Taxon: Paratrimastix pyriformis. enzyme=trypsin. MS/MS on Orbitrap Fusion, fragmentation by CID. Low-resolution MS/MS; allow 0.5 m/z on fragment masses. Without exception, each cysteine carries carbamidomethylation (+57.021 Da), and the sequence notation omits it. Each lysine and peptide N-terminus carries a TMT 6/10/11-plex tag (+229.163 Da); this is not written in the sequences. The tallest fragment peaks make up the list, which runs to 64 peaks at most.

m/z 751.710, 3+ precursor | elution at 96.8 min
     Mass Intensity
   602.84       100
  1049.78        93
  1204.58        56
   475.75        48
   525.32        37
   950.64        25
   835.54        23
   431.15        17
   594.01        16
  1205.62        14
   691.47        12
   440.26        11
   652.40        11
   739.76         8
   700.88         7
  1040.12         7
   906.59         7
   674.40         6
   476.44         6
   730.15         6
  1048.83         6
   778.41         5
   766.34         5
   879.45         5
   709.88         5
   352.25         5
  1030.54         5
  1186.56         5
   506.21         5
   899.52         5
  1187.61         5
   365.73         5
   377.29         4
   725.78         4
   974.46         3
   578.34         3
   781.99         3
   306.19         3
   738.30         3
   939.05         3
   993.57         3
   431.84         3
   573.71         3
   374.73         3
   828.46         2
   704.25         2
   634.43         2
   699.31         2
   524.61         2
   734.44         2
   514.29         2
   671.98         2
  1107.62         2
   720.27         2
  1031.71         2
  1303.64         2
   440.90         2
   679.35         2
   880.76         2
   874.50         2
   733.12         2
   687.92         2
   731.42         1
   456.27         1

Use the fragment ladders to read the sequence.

Charge 3+ and m/z 751.710 put the neutral mass of the precursor at 2252.108 Da.

We read the y series from the C-terminus, starting from water plus a proton (19.018):
y2 306.19: +287.17 = a gap that fits M + R, or T + W (order open)
y3 377.29: +71.10 = A
y4 506.21: +128.92 = E
y5 634.43: +128.22 = Q
y6 691.47: +57.04 = G
y7 778.41: +86.94 = S
y8 835.54: +57.13 = G
y9 906.59: +71.05 = A
y10 993.57: +86.98 = S
y11 1107.62: +114.05 = N
y12 1204.58: +96.96 = P
y13 1303.64: +99.06 = V
Gap from the last y ion to MH+: 949.48 = a stretch of undetermined residues

b ions: N-terminus first, starting mass one proton (1.007):
b2 431.15: +430.14 = a gap that fits N + S, after taking off the terminal +229.16 (order open)
b3 578.34: +147.19 = F
b5 766.34: +188.00 = a gap that fits G + M, or S + T (order open)
b6 879.45: +113.11 = L/I
b7 950.64: +71.19 = A
b8 1049.78: +99.14 = V

Combined: <gap 430.14>F<gap 188.00>LAVPNSAGSGQEA<gap 287.17>. These steps give only the mass of each gap. Leu and Ile weigh the same, so both are written L.

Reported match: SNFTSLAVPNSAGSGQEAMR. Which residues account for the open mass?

(+229.16)-SN weighs 430.238, for the gap of 430.14.
TS weighs 188.080, for the gap of 188.00.
MR weighs 287.142, for the gap of 287.17.
Peptide mass: 2252.106 Da (calculated).

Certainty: high
Peaks accounted for:
602.84,y12++
1049.78,b8+
1204.58,y12+
475.75,b7++
525.32,b8++
950.64,b7+
835.54,y8+
431.15,b2+
594.01,y12-H2O++
1205.62,y12+ 13C
691.47,y6+
440.26,b6++
652.40,y13++
1040.12,b19++
906.59,y9+
778.41,y7+
766.34,b5+
879.45,b6+
506.21,y4+
377.29,y3+
578.34,b3+
781.99,b14++
306.19,y2+
939.05,b17++
993.57,y10+
634.43,y5+
1107.62,y11+
1303.64,y13+